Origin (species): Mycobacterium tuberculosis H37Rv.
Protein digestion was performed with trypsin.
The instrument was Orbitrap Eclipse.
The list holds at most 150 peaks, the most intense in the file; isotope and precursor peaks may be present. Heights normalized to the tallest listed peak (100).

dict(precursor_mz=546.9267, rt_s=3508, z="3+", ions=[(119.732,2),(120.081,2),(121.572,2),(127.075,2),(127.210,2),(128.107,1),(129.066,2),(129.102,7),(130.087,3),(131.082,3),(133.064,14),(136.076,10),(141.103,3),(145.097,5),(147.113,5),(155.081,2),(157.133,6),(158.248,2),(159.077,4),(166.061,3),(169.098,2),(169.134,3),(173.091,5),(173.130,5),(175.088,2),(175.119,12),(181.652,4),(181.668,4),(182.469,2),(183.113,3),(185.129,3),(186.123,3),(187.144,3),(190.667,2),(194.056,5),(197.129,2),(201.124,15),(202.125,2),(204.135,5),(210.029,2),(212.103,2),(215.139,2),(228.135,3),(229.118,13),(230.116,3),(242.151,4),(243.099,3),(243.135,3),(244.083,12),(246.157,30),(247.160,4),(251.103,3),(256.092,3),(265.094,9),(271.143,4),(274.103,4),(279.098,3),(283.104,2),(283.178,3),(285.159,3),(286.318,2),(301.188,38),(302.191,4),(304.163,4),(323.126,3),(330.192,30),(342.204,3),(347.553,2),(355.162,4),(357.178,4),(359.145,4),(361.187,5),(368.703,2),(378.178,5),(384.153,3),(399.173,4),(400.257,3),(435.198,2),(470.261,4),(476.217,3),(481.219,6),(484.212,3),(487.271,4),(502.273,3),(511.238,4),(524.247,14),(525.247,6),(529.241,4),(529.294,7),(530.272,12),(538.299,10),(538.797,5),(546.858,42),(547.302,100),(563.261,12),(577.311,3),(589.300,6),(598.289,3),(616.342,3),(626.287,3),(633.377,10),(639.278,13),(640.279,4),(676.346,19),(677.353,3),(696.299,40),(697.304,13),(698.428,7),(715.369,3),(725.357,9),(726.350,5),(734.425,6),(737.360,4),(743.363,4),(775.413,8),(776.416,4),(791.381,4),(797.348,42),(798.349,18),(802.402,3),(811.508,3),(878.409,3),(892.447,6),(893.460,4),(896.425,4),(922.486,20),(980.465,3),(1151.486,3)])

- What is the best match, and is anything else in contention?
  VELQDGTVTGDYDAR
Chance of being right: 0.99

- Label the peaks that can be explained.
  175.119 (y1), 246.157 (y2), 361.187 (y3), 524.247 (y4), 639.278 (y5), 696.299 (y6), 797.348 (y7), 399.173 (y7++), 896.425 (y8), 229.118 (b2), 342.204 (b3), 470.261 (b4), 743.363 (b7), 878.409 (y8-H2O), 1151.486 (y11-H2O), 725.357 (b7-H2O), 201.124 (a2), 715.369 (a7), 256.092 (int. DGT-H2O), 274.103 (int. DGT), 357.178 (int. LQD), 136.076 (imm(Y)), 202.125 (a2 isotope), 247.160 (y2 isotope), 525.247 (y4 isotope), 640.279 (y5 isotope), 697.304 (y6 isotope), 798.349 (y7 isotope)
Likely interfering peptide: TAGMTPYVVR (2+, m/z 547.79): 173.091 (b2), 230.116 (b3), 633.377 (y5), 734.425 (y6), 922.486 (y8)